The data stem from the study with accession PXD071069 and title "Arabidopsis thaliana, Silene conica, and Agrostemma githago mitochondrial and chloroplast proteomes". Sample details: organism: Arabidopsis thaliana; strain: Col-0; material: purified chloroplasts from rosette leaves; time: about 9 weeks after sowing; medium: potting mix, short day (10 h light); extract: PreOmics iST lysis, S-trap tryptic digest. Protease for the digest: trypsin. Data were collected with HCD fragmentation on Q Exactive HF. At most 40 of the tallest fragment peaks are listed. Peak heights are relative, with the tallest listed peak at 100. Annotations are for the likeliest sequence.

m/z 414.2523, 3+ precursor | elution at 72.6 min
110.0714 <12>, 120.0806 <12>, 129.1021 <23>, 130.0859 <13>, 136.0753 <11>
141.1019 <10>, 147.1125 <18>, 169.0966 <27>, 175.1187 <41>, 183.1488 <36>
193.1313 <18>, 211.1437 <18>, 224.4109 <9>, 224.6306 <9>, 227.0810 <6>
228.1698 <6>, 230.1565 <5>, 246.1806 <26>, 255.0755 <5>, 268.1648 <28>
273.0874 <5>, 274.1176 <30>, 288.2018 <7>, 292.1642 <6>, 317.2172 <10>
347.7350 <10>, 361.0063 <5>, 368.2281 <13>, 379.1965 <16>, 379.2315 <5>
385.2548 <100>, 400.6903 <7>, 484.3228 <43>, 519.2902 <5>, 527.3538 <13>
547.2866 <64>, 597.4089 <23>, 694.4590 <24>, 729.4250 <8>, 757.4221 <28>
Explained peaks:
| m/z | ion |
|---|---|
| 175.1187 | y1+ |
| 288.2018 | y2+ |
| 385.2548 | y3+ |
| 193.1313 | y3++ |
| 484.3228 | y4+ |
| 597.4089 | y5+ |
| 694.4590 | y6+ |
| 347.7350 | y6++ |
| 292.1642 | b2+ |
| 379.1965 | b3+ |
| 547.2866 | b5+ |
| 757.4221 | b7+ |
| 368.2281 | y3-NH3+ |
| 519.2902 | a5+ |
| 729.4250 | a7+ |
| 141.1019 | internal-PA-CO |
| 169.0966 | internal-PA |
| 183.1488 | internal-PL-CO |
| 211.1437 | internal-PL |
| 379.2315 | internal-PAPL |
| 136.0753 | Y immonium |
First choice: KYSPAPLVPIR [very strong]
Mods: none
Elemental formula: C59H97N15O14
Calculated monoisotopic mass: 1239.7339 Da
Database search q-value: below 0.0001
Residues whose order the peaks leave open: K1-Y2, P4-A5